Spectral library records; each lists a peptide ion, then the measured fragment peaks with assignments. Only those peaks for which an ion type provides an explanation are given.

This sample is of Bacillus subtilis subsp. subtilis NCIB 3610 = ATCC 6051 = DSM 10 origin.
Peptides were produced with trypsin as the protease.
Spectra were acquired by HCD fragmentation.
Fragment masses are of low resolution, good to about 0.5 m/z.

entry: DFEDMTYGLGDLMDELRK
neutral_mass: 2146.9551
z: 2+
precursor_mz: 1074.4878
mass: [235.13, 263.16, 392.08, 416.26, 507.11, 545.20, 546.27, 638.06, 660.35, 721.13, 739.18, 791.23, 904.36, 1019.36]
RelativeIntensity: [100, 72, 39, 39, 73, 54, 26, 22, 27, 21, 30, 23, 44, 19]
label: ["a_2", "b_2", "b_3", "y_3", "b_4", "y_4", "y_4 13C", "b_5", "y_5", "b_6-H2O", "b_6", "y_6", "y_7", "y_8"]
Match confidence: 99%

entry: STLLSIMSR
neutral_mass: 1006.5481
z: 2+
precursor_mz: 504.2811
mass: [262.14, 274.23, 284.17, 302.15, 376.15, 387.18, 393.17, 394.08, 397.26, 415.18, 484.17, 575.21, 593.26, 594.28, 706.24, 707.33, 819.44, 820.45]
RelativeIntensity: [7, 2, 49, 16, 5, 2, 14, 2, 2, 4, 3, 3, 100, 18, 68, 16, 34, 11]
label: ["y_2", "a_3", "b_3-H2O", "b_3", "y_3-NH3", "a_4", "y_3", "y_3 13C", "b_4-H2O", "b_4", "b_5-H2O", "y_5-H2O", "y_5", "y_5 13C", "y_6", "y_6 13C", "y_7", "y_7 13C"]
Match confidence: 99%

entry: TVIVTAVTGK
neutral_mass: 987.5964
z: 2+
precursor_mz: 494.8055
mass: [201.18, 204.11, 296.06, 305.17, 314.25, 404.26, 475.21, 485.90, 576.21, 577.13, 675.30, 676.40, 788.36, 789.46]
RelativeIntensity: [64, 17, 12, 40, 31, 19, 22, 32, 74, 17, 66, 37, 100, 42]
label: ["b_2", "y_2", "b_3-H2O", "y_3", "b_3", "y_4", "y_5", "p-H2O(2+)", "y_6", "y_6 13C", "y_7", "y_7 13C", "y_8", "y_8 13C"]
Match confidence: 99%

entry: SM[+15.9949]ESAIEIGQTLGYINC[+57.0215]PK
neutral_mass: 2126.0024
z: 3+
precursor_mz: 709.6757
mass: [235.22, 244.23, 404.24, 451.00, 468.11, 518.24, 522.97, 597.08, 803.41, 851.30]
RelativeIntensity: [90, 100, 67, 61, 52, 83, 51, 97, 62, 72]
label: ["b_2", "y_2", "y_3", "b_4", "b_9(2+)", "y_4", "b_10-H2O(2+)", "y_10(2+)", "y_14(2+)", "y_7"]
Match confidence: 99%

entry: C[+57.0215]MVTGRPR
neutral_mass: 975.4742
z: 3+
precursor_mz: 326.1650
mass: [243.19, 264.08, 272.04, 292.03, 293.74, 320.32, 343.38, 408.85, 485.20, 569.25, 570.24, 586.27, 587.16]
RelativeIntensity: [9, 10, 21, 3, 48, 11, 100, 58, 4, 23, 7, 13, 4]
label: ["y_4(2+)", "a_2", "y_2", "b_2", "y_5(2+)", "p-H2O(3+)", "y_6(2+)", "y_7(2+)", "y_4", "y_5-NH3", "y_5-NH3 13C", "y_5", "y_5 13C"]
Match confidence: 98%